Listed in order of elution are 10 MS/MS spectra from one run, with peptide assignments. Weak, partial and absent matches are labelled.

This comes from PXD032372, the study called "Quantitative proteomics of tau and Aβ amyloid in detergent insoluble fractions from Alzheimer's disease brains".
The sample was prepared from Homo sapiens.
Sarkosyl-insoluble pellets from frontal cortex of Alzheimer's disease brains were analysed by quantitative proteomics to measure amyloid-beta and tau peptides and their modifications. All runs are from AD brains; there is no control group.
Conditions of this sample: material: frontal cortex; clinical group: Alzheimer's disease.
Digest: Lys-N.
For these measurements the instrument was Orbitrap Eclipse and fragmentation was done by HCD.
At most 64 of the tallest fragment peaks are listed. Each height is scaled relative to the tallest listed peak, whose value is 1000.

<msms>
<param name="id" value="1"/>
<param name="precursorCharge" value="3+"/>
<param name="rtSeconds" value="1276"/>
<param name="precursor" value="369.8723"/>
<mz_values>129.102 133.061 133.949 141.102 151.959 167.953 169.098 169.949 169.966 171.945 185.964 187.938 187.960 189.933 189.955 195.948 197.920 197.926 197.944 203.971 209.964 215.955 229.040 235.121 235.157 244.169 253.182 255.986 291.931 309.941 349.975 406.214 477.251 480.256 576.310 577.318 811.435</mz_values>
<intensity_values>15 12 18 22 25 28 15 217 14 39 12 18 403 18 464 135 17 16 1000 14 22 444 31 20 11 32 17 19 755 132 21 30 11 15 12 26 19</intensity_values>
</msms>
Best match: KPAPPHPHLN - 0.85
Calculated mass: 1106.5985 Da; Bonds covered: 3 of 9; Protein: Synapsin-3 (SYN3, O14994)
Ion assignments: 406.21 [y7++], 811.44 [y7+], 480.26 [y4+], 133.06 [y1+]

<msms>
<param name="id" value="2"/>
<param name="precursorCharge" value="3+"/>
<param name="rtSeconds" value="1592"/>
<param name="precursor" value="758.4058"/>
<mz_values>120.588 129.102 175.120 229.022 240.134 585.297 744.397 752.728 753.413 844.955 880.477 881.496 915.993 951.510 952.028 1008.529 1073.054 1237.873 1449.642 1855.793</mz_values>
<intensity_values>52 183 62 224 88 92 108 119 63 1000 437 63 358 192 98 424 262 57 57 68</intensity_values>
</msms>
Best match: KENAAAPSPVRAPAPSPAKEER - 0.90
Calculated mass: 2272.1924 Da; Bonds covered: 7 of 21; Protein: Paralemmin-1 (PALM, O75781)
Ion assignments: 844.96 [y16++], 880.48 [y17++], 1008.53 [y20++], 915.99 [y18++], 1073.05 [y21++], 951.51 [y19++], 752.73 [p-NH3+++], 744.40 [y14-NH3++], 585.30 [b6+], 240.13 [b2-H2O+], 175.12 [y1+]

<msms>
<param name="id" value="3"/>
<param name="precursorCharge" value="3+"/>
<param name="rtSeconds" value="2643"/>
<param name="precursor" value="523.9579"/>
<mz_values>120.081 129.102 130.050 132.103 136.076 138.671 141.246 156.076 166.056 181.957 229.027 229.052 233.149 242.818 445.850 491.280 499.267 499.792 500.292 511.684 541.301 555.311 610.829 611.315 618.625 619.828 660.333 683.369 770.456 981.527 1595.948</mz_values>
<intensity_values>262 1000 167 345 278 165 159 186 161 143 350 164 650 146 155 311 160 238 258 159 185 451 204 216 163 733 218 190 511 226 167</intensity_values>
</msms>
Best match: KTLREPGAGAQEVTL - 0.90
Calculated mass: 1568.8522 Da; Bonds covered: 5 of 14; Protein: Protein FAM171A1 (FAM171A1, Q5VUB5)
Ion assignments: 619.83 [b12++], 233.15 [y2+], 555.31 [b11++], 132.10 [y1+], 491.28 [b10++], 611.32 [b12-NH3++], 610.83 [b12-H2O++]

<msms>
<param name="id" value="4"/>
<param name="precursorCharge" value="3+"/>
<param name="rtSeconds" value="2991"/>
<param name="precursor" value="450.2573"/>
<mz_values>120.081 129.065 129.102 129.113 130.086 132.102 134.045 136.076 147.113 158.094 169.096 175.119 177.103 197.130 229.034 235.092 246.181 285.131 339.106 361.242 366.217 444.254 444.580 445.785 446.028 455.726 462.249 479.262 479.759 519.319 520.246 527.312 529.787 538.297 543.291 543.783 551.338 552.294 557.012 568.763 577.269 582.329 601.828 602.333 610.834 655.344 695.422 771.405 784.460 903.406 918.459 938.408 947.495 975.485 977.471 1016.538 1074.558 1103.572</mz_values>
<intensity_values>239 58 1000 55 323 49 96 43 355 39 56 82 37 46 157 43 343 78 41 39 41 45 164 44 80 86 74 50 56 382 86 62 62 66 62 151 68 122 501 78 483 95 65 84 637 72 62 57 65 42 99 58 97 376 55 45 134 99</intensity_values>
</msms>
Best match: KGFGDRLLSEVK - 0.90
Calculated mass: 1347.7510 Da; Bonds covered: 5 of 11
Ion assignments: 129.10 [y1-H2O+], 610.83 [y11++], 147.11 [y1+], 246.18 [y2+], 130.09 [y1-NH3+], 120.08 [Imm-F], 444.58 [p-NH3+++], 543.78 [b10-NH3++], 552.29 [b10++], 1103.57 [b10+], 582.33 [y10++], 602.33 [y11-NH3++], 462.25 [y4+], 601.83 [b11++], 543.29 [b10-H2O++], 169.10 [b2-NH3+], 479.76 [b9-NH3++ iso1], 129.11 [Imm-R], 479.26 [b9-NH3++], 444.25 [b8++], 158.09 [b3-H2O++]

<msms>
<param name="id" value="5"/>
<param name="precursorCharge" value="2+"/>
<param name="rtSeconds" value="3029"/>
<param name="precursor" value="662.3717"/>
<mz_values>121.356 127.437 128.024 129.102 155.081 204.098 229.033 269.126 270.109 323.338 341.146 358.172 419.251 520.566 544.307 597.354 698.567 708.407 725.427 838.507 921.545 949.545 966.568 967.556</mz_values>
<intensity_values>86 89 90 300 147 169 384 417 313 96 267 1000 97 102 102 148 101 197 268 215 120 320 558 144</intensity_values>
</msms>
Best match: KLQNLQLQPGNA - 0.90
Calculated mass: 1322.7306 Da; Bonds covered: 4 of 11; Protein: Sterol carrier protein 2 (SCP2, P22307)
Ion assignments: 358.17 [y4+], 966.57 [b8+], 949.55 [b8-NH3+], 725.43 [b6+], 341.15 [y4-NH3+], 838.51 [b7+], 708.41 [b6-NH3+], 204.10 [y2+], 155.08 [int(PG)]

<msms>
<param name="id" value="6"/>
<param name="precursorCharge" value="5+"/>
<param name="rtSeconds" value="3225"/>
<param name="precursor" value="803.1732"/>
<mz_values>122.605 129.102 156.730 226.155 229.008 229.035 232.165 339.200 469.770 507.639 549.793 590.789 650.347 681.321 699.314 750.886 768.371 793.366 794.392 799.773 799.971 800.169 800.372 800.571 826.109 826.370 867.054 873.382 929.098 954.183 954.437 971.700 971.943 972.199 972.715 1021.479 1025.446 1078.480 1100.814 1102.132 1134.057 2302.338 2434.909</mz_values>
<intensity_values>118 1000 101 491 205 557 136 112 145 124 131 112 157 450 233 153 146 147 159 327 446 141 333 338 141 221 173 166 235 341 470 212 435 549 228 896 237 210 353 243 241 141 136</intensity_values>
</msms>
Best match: KAVGDKLPEC[+57.0215]EADDGC[+57.0215]PKPPEIAHGYVEHSVRYQC[+57.0215] - 0.90
Calculated mass: 4010.8350 Da; Bonds covered: 10 of 34; Protein: Haptoglobin (HP, P00738)
Ion assignments: 1021.48 [y17++], 681.32 [y17+++], 799.97 [p-NH3^5 iso1], 1100.81 [y28+++], 800.37 [p-NH3^5 iso3], 799.77 [p-NH3^5], 1134.06 [y19++], 1025.45 [y26+++], 929.10 [y24+++], 699.31 [y11++], 1078.48 [y8+], 867.05 [y22+++], 873.38 [b16++], 793.37 [b15++], 469.77 [b9++], 800.17 [p-NH3^5 iso2], 549.79 [b10++], 339.20 [b4-NH3+]

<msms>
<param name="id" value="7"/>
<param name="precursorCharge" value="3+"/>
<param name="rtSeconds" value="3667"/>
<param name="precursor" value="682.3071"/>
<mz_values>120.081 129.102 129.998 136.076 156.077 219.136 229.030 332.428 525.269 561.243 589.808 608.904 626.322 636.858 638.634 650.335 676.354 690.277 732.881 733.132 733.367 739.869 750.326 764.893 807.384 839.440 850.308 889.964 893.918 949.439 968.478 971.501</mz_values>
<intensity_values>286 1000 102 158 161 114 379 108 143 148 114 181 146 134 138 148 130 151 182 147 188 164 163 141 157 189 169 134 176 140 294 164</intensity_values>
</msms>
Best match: KTVYFAEEVQC[+57.0215]EGNSFH - 0.90
Calculated mass: 2043.8996 Da; Bonds covered: 6 of 16; Protein: Cysteine and glycine-rich protein 1 (CSRP1, P21291)
Ion assignments: 968.48 [b8+], 120.08 [Imm-F], 839.44 [b7+], 850.31 [y7+], 156.08 [y1+], 136.08 [Imm-Y], 690.28 [y6+], 561.24 [y5+], 525.27 [b9-H2O++]

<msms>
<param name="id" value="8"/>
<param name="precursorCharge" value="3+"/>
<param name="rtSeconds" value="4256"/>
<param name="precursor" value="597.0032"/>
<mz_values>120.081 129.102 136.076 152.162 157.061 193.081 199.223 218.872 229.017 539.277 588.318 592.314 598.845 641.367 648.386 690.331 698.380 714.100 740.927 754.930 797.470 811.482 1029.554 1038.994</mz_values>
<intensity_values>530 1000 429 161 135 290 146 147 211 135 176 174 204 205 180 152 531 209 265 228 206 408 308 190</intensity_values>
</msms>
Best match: KIIVDELKQEVISTSS - 0.90
Calculated mass: 1787.9880 Da; Bonds covered: 4 of 15; Protein: Small ribosomal subunit protein RACK1 (RACK1, P63244)
Ion assignments: 811.48 [b7+], 193.08 [y2+], 598.85 [b10++], 648.39 [b11++]

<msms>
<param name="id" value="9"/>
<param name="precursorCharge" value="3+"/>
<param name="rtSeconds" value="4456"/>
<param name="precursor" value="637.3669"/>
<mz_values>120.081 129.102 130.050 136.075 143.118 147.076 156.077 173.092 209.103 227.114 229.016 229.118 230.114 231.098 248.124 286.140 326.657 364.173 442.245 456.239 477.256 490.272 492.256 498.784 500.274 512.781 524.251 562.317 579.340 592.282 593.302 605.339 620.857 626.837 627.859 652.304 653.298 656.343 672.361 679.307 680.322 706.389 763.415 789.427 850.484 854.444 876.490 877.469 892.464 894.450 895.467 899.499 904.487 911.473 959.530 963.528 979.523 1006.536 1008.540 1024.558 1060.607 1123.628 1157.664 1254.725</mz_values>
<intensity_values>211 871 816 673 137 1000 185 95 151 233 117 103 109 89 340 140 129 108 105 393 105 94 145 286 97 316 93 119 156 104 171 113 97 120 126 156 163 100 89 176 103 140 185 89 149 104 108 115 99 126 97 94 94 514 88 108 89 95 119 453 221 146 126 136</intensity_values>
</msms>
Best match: KGGDGIKPPPIIGRFGTSL - 0.60
Ion assignments: 1060.61 [b11+], 120.08 [Imm-F], 579.34 [y11++], 850.48 [b9+], 1254.73 [y12+], 627.86 [y12++], 1157.66 [y11+]

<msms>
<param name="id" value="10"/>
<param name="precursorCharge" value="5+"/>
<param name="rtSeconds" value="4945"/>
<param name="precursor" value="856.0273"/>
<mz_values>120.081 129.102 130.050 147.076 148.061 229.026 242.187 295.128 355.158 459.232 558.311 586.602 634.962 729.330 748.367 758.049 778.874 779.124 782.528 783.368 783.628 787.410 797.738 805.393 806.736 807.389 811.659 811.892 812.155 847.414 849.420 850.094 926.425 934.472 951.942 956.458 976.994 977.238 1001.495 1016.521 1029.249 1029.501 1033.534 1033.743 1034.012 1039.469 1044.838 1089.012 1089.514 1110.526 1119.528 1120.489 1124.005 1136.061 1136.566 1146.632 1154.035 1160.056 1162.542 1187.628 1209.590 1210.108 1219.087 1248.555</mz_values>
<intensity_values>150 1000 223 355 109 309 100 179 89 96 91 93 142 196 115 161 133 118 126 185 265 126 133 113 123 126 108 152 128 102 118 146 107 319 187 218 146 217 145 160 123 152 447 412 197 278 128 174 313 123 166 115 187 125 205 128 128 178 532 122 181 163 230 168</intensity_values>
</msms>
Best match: KAC[+57.0215]VVHGSDLKDM[+15.9949]TSEQLDDILKYHTEIVFARTSPQQ - 0.60
Ion assignments: 1033.53 [y9+], 147.08 [y1+], 934.47 [y8+], 130.05 [y1-NH3+], 951.94 [b17++], 1016.52 [y9-NH3+], 120.08 [Imm-F], 634.96 [b17+++], 1146.63 [y10+], 787.41 [y7+], 1187.63 [y20++], 459.23 [b4+], 558.31 [b5+], 355.16 [y3-NH3+]